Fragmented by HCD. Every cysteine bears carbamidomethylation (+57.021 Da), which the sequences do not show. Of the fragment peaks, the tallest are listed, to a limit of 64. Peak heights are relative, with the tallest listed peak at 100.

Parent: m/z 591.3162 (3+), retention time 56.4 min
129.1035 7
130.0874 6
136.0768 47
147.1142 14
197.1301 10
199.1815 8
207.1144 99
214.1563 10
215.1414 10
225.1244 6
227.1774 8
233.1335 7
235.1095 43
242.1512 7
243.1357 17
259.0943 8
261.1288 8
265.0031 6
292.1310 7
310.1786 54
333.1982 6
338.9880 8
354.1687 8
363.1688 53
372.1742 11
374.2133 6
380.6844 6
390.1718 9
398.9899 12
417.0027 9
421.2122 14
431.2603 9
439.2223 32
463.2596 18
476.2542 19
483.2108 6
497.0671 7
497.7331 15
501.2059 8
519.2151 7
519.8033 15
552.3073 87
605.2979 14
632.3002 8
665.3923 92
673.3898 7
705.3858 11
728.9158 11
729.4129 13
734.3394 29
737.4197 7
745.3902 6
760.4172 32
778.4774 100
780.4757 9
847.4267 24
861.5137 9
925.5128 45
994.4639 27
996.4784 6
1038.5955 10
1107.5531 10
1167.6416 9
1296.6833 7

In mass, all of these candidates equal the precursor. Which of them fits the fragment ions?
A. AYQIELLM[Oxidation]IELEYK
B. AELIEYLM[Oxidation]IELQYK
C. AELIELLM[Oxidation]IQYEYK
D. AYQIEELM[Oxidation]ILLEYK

Chosen: D (AYQIEELM[Oxidation]ILLEYK).

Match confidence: 99%
Assigned peaks:
147.1142: y1
310.1786: y2
439.2223: y3
552.3073: y4
665.3923: y5
333.1982: y5^2
778.4774: y6
925.5128: y7
463.2596: y7^2
1038.5955: y8
519.8033: y8^2
1167.6416: y9
1296.6833: y10
705.3858: y11^2
235.1095: b2
363.1688: b3
476.2542: b4
605.2979: b5
734.3394: b6
847.4267: b7
994.4639: b8
1107.5531: b9
129.1035: y1-18
130.0874: y1-17
421.2122: y3-18
861.5137: y7-64
431.2603: y7-64^2
673.3898: y11-64^2
760.4172: y12-18^2
207.1144: a2
199.1815: IL-28 internal
214.1563: QI-28 internal
215.1414: IE-28 internal
225.1244: IE-18 internal
227.1774: IL internal
233.1335: LM[Oxidation]-28 internal
242.1512: QI internal
243.1357: IE internal
259.0943: EE internal
261.1288: LM[Oxidation] internal
292.1310: YQ internal
374.2133: LM[Oxidation]I internal
390.1718: ELM[Oxidation] internal
519.2151: EELM[Oxidation] internal
136.0768: immonium Y